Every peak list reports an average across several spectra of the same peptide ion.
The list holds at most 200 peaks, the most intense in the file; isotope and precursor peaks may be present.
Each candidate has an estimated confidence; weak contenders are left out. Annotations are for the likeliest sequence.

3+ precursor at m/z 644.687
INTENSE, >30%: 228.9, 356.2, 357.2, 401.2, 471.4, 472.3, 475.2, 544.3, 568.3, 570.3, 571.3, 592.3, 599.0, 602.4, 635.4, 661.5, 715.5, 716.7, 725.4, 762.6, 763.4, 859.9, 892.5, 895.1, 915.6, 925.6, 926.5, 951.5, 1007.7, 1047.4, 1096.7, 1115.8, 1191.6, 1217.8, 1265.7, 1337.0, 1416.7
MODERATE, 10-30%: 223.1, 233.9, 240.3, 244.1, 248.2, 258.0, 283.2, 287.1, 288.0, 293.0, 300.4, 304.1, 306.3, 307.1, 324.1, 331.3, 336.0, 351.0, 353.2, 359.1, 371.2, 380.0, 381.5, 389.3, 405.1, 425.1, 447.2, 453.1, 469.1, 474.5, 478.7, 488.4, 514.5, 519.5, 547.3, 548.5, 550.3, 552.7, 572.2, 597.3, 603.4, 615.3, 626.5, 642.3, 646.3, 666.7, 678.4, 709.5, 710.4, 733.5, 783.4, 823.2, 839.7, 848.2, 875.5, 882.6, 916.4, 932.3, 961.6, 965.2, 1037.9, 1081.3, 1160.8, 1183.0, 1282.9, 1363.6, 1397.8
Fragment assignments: 602.4 [y6] | 715.5 [y7 +I] | 925.6 [y9 +PL] | 371.2 [b4] | 472.3 [b5 +T] | 892.5 [b8 +SWF] | 1007.7 [b9 +D] | 552.7 [b10^2 +P]
Hits:
  LGVTTSWFDPLIGADIVK | 90%
Share of listed intensity explained: 11%; Protein: Cystathionine beta-lyase MetC (metC, P06721); Stretches of unproven order: L1-T4, S6-F8, G13-K18

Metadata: Organism: Escherichia coli. How were the ions fragmented? By HCD. Fragment masses are of low resolution, good to about 0.5 m/z.